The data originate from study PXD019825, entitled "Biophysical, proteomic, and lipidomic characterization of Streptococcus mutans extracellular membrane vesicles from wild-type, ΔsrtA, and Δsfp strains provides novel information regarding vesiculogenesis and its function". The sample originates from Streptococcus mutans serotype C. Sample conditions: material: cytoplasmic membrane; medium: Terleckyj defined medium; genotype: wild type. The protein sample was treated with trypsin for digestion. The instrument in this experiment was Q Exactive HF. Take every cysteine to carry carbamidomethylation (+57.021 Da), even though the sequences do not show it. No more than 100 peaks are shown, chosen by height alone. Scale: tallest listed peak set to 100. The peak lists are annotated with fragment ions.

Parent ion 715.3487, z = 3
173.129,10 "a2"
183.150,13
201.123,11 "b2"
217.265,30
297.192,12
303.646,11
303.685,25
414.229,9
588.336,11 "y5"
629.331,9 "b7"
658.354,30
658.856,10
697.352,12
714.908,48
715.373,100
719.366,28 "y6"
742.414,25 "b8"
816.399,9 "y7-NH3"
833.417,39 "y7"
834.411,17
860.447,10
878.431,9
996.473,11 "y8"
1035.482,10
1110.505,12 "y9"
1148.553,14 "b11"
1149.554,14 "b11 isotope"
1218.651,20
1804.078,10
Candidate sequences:
- ISGAKDGLYENYNMDNIVK [probable, 90%]
Modified residues: none
Calculated monoisotopic mass: 2143.0256 Da
Precursor error: -0.6 ppm
Share of listed intensity explained: 34%
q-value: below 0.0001
Protein: ABC transporter permease (IGS65_003815, A0AAX1K4F8)
Species: Streptococcus mutans
Precursor neutral mass: 2143.024 Da
Order not shown by the fragments: I1-S2, G3-G7, Y9-E10, D15-K19